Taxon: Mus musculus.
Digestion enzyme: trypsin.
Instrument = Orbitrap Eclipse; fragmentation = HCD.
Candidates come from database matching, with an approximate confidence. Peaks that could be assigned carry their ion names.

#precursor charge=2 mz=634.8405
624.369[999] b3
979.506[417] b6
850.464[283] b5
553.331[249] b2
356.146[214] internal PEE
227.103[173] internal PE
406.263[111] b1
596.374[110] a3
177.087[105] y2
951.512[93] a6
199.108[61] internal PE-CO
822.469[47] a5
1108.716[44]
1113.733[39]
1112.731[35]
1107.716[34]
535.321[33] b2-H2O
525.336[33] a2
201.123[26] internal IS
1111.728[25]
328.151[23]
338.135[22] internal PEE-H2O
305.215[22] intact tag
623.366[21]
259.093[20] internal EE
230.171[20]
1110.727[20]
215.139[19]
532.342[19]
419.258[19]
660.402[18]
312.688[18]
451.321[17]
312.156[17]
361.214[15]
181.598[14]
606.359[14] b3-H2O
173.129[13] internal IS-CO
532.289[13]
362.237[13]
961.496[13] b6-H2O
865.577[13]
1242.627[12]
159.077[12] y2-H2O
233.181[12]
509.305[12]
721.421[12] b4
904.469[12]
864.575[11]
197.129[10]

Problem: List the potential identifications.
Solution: [TMTpro]-TFAPEEISA (0.99)